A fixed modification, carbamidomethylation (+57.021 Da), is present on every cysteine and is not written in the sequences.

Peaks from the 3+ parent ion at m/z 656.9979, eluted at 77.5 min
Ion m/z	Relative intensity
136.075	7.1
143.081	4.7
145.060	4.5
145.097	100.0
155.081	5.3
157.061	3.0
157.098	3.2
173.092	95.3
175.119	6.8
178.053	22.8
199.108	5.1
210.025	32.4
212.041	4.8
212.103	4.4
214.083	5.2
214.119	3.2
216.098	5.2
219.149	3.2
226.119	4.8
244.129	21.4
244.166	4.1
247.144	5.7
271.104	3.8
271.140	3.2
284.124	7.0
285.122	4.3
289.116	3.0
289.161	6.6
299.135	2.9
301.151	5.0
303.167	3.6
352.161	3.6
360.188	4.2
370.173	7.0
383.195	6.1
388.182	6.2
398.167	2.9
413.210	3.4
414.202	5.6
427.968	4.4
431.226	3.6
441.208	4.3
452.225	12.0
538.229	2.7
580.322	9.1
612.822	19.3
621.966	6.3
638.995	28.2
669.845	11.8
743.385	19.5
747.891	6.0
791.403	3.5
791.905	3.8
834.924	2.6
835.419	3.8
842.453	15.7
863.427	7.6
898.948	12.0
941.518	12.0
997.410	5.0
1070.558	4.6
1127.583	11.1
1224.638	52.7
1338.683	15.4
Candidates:
1. TAAGSSGVNPGEVVYKYNR, probability 99%
Modified residues: none; Formula: C85H133N25O29; Mass error: +0.9 ppm; Backbone bonds with an ion: 16 of 18; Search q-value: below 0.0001; Taxon: Leishmania tarentolae; Precursor neutral mass: 1967.972 Da; Residues whose order the peaks leave open: T1-A2, G7-V8
Peak annotations: 145.097 (a2); 173.092 (b2); 1224.638 (y10); 244.129 (b3); 743.385 (y5); 612.822 (y10 2+); 842.453 (y6); 1338.683 (y11); 452.225 (y3); 898.948 (y17 2+); 941.518 (y7); 669.845 (y11 2+); 1127.583 (y9); 580.322 (y4); 863.427 (y16 2+); 136.075 (Y immonium); 284.124 (internal-PGE); 370.173 (b5-H2O); 175.119 (y1); 289.161 (y2); 388.182 (b5); 383.195 (internal-PGEV); 747.891 (y13 2+); 155.081 (b2-H2O); 216.098 (internal-AGS); 301.151 (b4); 226.119 (b3-H2O); 143.081 (internal-AA); 1070.558 (y8); 145.060 (internal-GS); 212.103 (internal-NP); 360.188 (a5); 791.905 (y14 2+ isotope); 835.419 (y15 2+ isotope); 791.403 (y14 2+); 157.098 (internal-GV); 271.140 (internal-GVN); 214.119 (internal-VN); 289.116 (internal-GSSG); 398.167 (internal-NPGE); 834.924 (y15 2+)

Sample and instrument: Species listed for the study: Leishmania tarentolae and Trypanosoma cruzi cruzi. The sample was digested using trypsin. Mass spectrometer used: Q Exactive.